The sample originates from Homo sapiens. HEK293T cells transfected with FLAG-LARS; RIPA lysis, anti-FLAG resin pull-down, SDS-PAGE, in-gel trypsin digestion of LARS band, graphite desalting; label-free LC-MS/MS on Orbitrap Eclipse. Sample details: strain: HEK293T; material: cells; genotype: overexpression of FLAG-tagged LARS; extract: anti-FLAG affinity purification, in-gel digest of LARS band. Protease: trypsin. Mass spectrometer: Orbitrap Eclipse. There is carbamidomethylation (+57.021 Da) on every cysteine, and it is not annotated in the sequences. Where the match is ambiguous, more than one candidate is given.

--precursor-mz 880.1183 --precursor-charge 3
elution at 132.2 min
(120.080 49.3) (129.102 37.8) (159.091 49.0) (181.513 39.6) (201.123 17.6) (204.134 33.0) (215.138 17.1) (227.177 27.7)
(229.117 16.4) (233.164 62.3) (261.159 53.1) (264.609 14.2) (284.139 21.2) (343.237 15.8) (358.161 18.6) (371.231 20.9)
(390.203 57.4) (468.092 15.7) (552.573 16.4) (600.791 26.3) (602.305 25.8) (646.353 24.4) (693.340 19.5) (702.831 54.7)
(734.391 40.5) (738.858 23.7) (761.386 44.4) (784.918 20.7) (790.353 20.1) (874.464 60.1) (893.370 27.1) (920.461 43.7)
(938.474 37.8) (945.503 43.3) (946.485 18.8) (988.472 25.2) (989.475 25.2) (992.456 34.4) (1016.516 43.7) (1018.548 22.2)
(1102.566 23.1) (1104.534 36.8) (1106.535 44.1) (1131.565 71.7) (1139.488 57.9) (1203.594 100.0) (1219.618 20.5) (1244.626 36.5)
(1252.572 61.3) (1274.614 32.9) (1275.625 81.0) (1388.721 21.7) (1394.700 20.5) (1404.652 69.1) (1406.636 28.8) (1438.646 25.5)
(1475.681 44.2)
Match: SYKPAPFFVLDEIDAALDNTNIGK
Estimated confidence: 0.90
PTMs: none
Error: +0.2 ppm
Share of listed intensity explained: 26%
Backbone bonds with an ion: 9 of 23
Protein match: Structural maintenance of chromosomes protein 1A (SMC1A, Q14683)
Organism: Homo sapiens
Precursor neutral mass: 2637.333 Da
Order not shown by the fragments: S1-F8, V9-E12, D14-A15, N19-T20, N21-I22, G23-K24
Interpreted peaks: [(1131.565, "y11"), (874.464, "y8"), (120.080, "imm. F"), (761.386, "y7"), (920.461, "b8-H2O"), (945.503, "y9"), (129.102, "y1-H2O"), (938.474, "b8"), (1104.534, "b20^2"), (204.134, "y2"), (646.353, "y6"), (1394.700, "b12"), (358.161, "internal LDE")]